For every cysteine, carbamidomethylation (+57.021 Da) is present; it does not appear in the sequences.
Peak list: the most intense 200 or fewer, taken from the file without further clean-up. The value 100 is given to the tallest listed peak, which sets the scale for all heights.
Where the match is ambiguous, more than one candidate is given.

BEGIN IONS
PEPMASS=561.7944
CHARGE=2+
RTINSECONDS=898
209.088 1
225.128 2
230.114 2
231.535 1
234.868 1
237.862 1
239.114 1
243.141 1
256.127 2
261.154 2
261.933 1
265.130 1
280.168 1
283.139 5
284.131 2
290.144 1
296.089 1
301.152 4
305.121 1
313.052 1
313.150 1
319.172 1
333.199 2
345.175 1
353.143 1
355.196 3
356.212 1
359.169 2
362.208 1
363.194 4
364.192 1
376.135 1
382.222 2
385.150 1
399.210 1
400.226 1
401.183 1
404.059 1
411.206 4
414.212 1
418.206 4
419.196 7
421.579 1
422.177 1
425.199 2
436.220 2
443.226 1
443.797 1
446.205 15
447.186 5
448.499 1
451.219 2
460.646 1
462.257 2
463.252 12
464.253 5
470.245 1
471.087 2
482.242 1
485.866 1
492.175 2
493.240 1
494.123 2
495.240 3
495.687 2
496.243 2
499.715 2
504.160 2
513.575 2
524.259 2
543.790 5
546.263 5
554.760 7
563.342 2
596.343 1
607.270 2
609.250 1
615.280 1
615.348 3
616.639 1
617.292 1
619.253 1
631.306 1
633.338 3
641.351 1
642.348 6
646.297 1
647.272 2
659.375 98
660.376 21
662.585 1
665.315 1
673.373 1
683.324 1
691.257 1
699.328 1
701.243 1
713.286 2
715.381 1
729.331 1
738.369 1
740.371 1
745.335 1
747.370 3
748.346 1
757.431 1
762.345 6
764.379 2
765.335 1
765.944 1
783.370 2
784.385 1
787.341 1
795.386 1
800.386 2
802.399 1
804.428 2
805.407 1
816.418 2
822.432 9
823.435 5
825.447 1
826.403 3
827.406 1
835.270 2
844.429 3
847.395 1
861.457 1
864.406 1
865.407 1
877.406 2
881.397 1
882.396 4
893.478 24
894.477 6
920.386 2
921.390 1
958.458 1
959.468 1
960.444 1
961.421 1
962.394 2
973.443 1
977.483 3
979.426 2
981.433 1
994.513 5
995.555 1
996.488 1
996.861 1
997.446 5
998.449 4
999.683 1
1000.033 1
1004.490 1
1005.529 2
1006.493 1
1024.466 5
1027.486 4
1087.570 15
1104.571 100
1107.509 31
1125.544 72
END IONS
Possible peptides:
1) QTAYPVTTNK [confident]
Molecular formula: C49H79N13O17
Mass error: +2.3 ppm
Backbone bonds with an ion: 7 of 9
From protein: TonB-dependent siderophore receptor (Fjoh_2284, A5FHL1)
Residues: 490-499
Taxon: Flavobacterium johnsoniae
Explained peaks:
230.114,b2
261.154,y2
283.139,b3-18
301.152,b3
345.175,y3-17
362.208,y3
446.205,b4-18
447.186,b4-17
463.252,y4
464.253,y4 isotope
641.351,y6-18
642.348,y6-17
659.375,y6
660.376,y6 isotope
804.428,y7-18
805.407,y7-17
822.432,y7
823.435,y7 isotope
844.429,b8-18
893.478,y8
894.477,y8 isotope
958.458,b9-18
959.468,b9-17
977.483,y9-17
994.513,y9

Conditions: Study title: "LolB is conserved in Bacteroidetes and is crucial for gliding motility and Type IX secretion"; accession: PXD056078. The sample is from Flavobacterium johnsoniae. Cleaved with trypsin. MS/MS acquired on timsTOF Pro.